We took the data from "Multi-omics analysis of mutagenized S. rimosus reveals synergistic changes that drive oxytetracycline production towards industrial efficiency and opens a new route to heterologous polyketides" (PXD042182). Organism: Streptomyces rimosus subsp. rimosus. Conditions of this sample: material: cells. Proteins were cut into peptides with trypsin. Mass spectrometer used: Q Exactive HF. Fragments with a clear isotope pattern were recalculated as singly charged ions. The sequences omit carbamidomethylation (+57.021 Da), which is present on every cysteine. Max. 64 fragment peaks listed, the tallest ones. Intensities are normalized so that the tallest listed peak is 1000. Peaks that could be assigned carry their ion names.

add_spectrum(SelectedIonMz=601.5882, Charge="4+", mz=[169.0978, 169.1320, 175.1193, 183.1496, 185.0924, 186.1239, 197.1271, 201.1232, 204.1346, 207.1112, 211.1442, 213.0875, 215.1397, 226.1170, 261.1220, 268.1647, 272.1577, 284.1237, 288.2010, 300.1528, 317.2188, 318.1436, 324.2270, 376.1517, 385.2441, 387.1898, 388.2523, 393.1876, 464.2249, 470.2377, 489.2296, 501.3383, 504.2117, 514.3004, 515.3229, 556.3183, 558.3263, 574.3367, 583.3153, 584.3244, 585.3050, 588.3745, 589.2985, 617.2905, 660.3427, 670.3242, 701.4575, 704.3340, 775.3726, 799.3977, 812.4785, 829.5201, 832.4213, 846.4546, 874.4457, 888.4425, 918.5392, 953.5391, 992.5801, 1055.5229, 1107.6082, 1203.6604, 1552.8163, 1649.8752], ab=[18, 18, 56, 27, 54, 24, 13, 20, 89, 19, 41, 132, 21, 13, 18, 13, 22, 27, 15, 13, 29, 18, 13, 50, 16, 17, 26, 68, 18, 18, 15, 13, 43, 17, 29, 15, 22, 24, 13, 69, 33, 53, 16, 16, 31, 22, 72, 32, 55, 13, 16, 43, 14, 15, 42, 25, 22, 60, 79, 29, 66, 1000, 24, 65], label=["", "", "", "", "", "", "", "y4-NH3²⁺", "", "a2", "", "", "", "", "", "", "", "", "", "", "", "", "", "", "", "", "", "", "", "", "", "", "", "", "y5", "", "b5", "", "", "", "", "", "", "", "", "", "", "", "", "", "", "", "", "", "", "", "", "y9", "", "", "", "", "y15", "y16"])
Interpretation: YAPLLPVPADVADKPNLNPGLTK
Confidence: weak, 60%